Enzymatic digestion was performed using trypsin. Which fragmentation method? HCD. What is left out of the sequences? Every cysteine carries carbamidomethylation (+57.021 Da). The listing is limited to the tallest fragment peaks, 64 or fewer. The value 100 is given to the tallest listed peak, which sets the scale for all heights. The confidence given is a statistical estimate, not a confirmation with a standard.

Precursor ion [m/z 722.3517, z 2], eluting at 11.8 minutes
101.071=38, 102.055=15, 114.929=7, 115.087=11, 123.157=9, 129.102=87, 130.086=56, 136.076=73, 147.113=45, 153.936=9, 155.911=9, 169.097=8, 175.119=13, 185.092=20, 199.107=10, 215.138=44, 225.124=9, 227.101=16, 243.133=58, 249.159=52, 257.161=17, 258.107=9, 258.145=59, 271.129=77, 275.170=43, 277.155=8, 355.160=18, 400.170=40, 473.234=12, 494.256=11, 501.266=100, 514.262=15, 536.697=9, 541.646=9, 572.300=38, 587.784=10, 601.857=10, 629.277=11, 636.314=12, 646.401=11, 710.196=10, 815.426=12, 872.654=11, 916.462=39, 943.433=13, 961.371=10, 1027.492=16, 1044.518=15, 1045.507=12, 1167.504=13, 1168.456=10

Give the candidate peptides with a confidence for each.
[Acetyl]-DLEQTDKAPEQK
Match confidence: very high
Not ruled out: none

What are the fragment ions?
y(1) (147.113) | y(2) (275.170) | y(4) (501.266) | y(5) (572.300) | y(7) (815.426) | y(8) (916.462) | y(9) (1044.518) | b(2) (271.129) | b(3) (400.170) | b(5) (629.277) | b(8) (943.433) | y(1)-H2O (129.102) | y(1)-NH3 (130.086) | y(2)-H2O (257.161) | y(2)-NH3 (258.145) | y(9)-NH3 (1027.492) | a(2) (243.133) | int. AP (169.097) | int. PE-CO (199.107) | int. PE (227.101) | int. EQ (258.107) | int. PEQ (355.160) | int. QTDK (473.234) | immonium Q (101.071) | immonium E (102.055)

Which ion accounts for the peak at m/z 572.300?
Peak m/z 572.300 -> y(5): the last 5 residues (APEQK), charge 1+.